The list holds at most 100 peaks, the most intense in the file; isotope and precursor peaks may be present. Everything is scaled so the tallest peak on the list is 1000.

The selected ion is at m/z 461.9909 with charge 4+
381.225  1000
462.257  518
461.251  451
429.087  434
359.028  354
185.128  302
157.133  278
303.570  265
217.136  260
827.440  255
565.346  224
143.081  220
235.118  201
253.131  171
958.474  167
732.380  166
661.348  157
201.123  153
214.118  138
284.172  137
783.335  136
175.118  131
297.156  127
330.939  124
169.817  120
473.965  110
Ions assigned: b2 = 143.08 | y2 = 284.17 | y3 = 381.23 | y5 = 565.35 | y7 = 827.44 | y8 = 958.47
Hits: {"AALAGGTTMIMDFAIPHK": 0.90}
Theoretical neutral mass: 1843.9325 Da
Mass error: +1.1 ppm
Share of listed intensity explained: 30%
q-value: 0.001
Protein match: Dihydropyrimidinase (DPYS, E1BFN6)
Protein positions: 126-143
Neutral mass: 1843.934 Da

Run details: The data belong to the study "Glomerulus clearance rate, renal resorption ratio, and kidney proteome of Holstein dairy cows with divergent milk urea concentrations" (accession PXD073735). Species of origin: Bos taurus. Conditions of this sample: strain: German Holstein; material: kidney cortex and medulla; medium: total mixed ration, 15% crude protein. The peptides come from proteins digested with trypsin. Acquisition instrument: Q Exactive HF.